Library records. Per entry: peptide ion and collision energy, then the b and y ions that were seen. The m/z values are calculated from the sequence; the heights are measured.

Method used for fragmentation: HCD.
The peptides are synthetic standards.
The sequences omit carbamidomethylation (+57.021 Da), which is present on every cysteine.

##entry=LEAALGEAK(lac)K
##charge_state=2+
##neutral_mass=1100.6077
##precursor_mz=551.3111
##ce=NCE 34
Peak m/z | I | ion
:--- | :--- | :---
147.113 | 127 | y1
243.134 | 862 | b2
314.171 | 439 | b3
347.229 | 327 | y2
359.211 | 38 | y6(2+)
385.208 | 159 | b4
418.266 | 297 | y3
498.292 | 13 | b5
547.309 | 99 | y4
604.330 | 940 | y5
684.356 | 8 | b7
717.414 | 537 | y6
788.451 | 415 | y7
859.488 | 1000 | y8
988.531 | 203 | y9

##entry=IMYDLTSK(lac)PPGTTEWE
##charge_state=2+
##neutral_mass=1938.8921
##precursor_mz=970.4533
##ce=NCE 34
Peak m/z | I | ion
:--- | :--- | :---
148.060 | 21 | y1
245.132 | 58 | b2
334.140 | 125 | y2
523.222 | 82 | b4
636.306 | 13 | b5
819.352 | 143 | y7
916.405 | 1000 | y8
1116.521 | 19 | y9

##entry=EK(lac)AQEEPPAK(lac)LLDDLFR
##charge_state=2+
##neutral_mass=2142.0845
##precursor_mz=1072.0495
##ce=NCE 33
Peak m/z | I | ion
:--- | :--- | :---
175.119 | 51 | y1
322.187 | 28 | y2
330.166 | 155 | b2
401.203 | 98 | b3
435.271 | 139 | y3
529.262 | 30 | b4
550.298 | 157 | y4
630.353 | 33 | y10(2+)
658.304 | 35 | b5
665.325 | 69 | y5
678.880 | 264 | y11(2+)
778.409 | 78 | y6
787.347 | 22 | b6
891.493 | 100 | y7
1091.609 | 61 | y8
1162.647 | 52 | y9
1252.606 | 8 | b10
1259.699 | 139 | y10
1356.752 | 1000 | y11
1485.795 | 138 | y12
1614.837 | 89 | y13
1742.896 | 25 | y14
1813.933 | 58 | y15

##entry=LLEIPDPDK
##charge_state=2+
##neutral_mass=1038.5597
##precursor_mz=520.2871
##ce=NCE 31
Peak m/z | I | ion
:--- | :--- | :---
147.113 | 245 | y1
227.175 | 680 | b2
262.140 | 165 | y2
342.682 | 9 | y6(2+)
356.218 | 425 | b3
359.193 | 1000 | y3
469.302 | 11 | b4
474.219 | 130 | y4
571.272 | 938 | y5
684.356 | 202 | y6
778.435 | 9 | b7
813.399 | 581 | y7
893.461 | 34 | b8
926.483 | 159 | y8

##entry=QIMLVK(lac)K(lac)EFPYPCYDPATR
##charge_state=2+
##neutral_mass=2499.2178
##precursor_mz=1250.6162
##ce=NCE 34
Peak m/z | I | ion
:--- | :--- | :---
175.119 | 119 | y1
242.150 | 144 | b2
276.167 | 21 | y2
373.190 | 167 | b3
444.257 | 1000 | y4
486.274 | 63 | b4
559.283 | 21 | y5
585.343 | 31 | b5
722.347 | 21 | y6

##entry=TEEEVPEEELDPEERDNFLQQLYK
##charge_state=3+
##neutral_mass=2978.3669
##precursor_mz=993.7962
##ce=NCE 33
Peak m/z | I | ion
:--- | :--- | :---
147.113 | 307 | y1
231.098 | 1000 | b2
310.176 | 320 | y2
360.140 | 434 | b3
423.260 | 288 | y3
489.183 | 542 | b4
679.377 | 371 | y5
840.423 | 443 | y13(2+)
1196.569 | 430 | y19(2+)
1679.839 | 469 | y13

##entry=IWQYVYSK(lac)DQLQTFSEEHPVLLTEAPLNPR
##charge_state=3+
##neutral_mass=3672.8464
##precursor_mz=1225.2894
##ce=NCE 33
Peak m/z | I | ion
:--- | :--- | :---
175.119 | 64 | y1
272.172 | 290 | y2
300.171 | 439 | b2
386.215 | 58 | y3
428.229 | 563 | b3
499.299 | 25 | y4
591.293 | 199 | b4
596.352 | 374 | y5
660.388 | 28 | y12(2+)
667.389 | 287 | y6
690.361 | 79 | b5
728.917 | 44 | y13(2+)
796.431 | 97 | y7
853.424 | 35 | b6
897.479 | 303 | y8
901.476 | 43 | y16(2+)
975.010 | 46 | y17(2+)
1010.563 | 247 | y9
1025.534 | 53 | y18(2+)
1089.563 | 64 | y19(2+)
1123.647 | 192 | y10
1146.105 | 60 | y20(2+)
1210.134 | 72 | y21(2+)
1222.715 | 74 | y11
1267.648 | 139 | y22(2+)
1319.768 | 1000 | y12
1367.706 | 106 | y23(2+)
1411.222 | 130 | y24(2+)
1456.827 | 230 | y13
1492.754 | 238 | y25(2+)
1542.288 | 76 | y26(2+)
1585.870 | 88 | y14
1623.819 | 45 | y27(2+)
1624.801 | 67 | b12
1714.912 | 38 | y15
1801.944 | 122 | y16
1949.013 | 39 | y17

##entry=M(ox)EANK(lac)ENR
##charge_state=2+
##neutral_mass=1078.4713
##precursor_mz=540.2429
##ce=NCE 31
Peak m/z | I | ion
:--- | :--- | :---
175.119 | 167 | y1
277.085 | 443 | b2
289.162 | 376 | y2
309.664 | 7 | y4(2+)
348.122 | 247 | b3
366.685 | 45 | y5(2+)
402.204 | 61 | y6(2+)
418.204 | 391 | y3
462.165 | 51 | b4
466.725 | 4 | y7(2+)
618.321 | 318 | y4
662.281 | 41 | b5
732.363 | 688 | y5
791.324 | 7 | b6
803.401 | 1000 | y6
905.367 | 3 | b7
932.443 | 227 | y7

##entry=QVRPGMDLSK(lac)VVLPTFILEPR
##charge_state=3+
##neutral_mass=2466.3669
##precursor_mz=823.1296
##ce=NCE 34
Peak m/z | I | ion
:--- | :--- | :---
175.119 | 373 | y1
228.134 | 132 | b2
272.172 | 334 | y2
592.808 | 149 | b10(2+)
642.342 | 106 | b11(2+)
774.451 | 80 | y6
784.377 | 100 | b7
897.461 | 97 | b8
972.551 | 1000 | y8
984.493 | 153 | b9
1085.635 | 215 | y9
1184.704 | 141 | y10

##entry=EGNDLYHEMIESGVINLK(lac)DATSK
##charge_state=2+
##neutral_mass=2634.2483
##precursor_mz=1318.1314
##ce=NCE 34
Peak m/z | I | ion
:--- | :--- | :---
147.113 | 227 | y1
187.071 | 71 | b2
234.145 | 517 | y2
301.114 | 38 | b3
335.193 | 624 | y3
406.230 | 888 | y4
416.141 | 267 | b4
521.257 | 1000 | y5
529.225 | 167 | b5
692.289 | 74 | b6
721.373 | 927 | y6
738.309 | 71 | b13(2+)
787.843 | 54 | b14(2+)
829.348 | 743 | b7
834.457 | 386 | y7
948.500 | 772 | y8
957.949 | 75 | b17(2+)
958.390 | 875 | b8
972.491 | 160 | y17(2+)
1054.022 | 89 | y18(2+)
1061.584 | 474 | y9
1089.431 | 867 | b9
1160.652 | 80 | y10
1202.515 | 518 | b10
1217.674 | 286 | y11
1304.706 | 409 | y12
1331.557 | 370 | b11
1418.589 | 144 | b12
1433.748 | 395 | y13
1475.611 | 143 | b13
1546.832 | 195 | y14
1574.679 | 378 | b14
1677.873 | 286 | y15
1687.763 | 166 | b15
1801.806 | 133 | b16
1806.915 | 192 | y16
1914.890 | 80 | b17
1943.974 | 203 | y17

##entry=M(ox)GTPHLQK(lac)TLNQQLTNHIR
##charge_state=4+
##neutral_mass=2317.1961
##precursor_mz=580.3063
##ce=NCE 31
Peak m/z | I | ion
:--- | :--- | :---
175.119 | 401 | y1
205.064 | 254 | b2
213.135 | 82 | y3(2+)
270.156 | 40 | y4(2+)
270.615 | 36 | b5(2+)
288.203 | 180 | y2
306.112 | 56 | b3
320.680 | 156 | y5(2+)
337.189 | 13 | y8(3+)
361.515 | 12 | b9(3+)
375.204 | 48 | y9(3+)
377.222 | 140 | y6(2+)
399.210 | 49 | b10(3+)
403.165 | 10 | b4
412.898 | 3 | y10(3+)
425.262 | 209 | y3
479.910 | 32 | b12(3+)
491.245 | 143 | b8(2+)
505.281 | 80 | y8(2+)
513.286 | 20 | y12(3+)
539.305 | 319 | y4
540.224 | 60 | b5
541.769 | 100 | b9(2+)
560.291 | 195 | b14(3+)
562.302 | 323 | y9(2+)
598.311 | 8 | b10(2+)
618.844 | 123 | y10(2+)
639.354 | 92 | y15(3+)
640.353 | 1000 | y5
653.308 | 64 | b6
655.332 | 33 | b11(2+)
669.368 | 116 | y11(2+)
671.704 | 64 | y16(3+)
719.361 | 51 | b12(2+)
753.437 | 646 | y6
769.426 | 128 | y12(2+)
781.366 | 84 | b7
783.391 | 38 | b13(2+)
833.455 | 21 | y13(2+)
881.495 | 308 | y7
889.997 | 35 | y14(2+)
947.478 | 2 | b16(2+)
958.527 | 29 | y15(2+)
981.482 | 32 | b8
1007.053 | 27 | y16(2+)
1009.554 | 91 | y8
1082.530 | 26 | b9
1123.597 | 62 | y9
1195.614 | 22 | b10
1236.681 | 16 | y10
1309.657 | 16 | b11
1537.844 | 3 | y12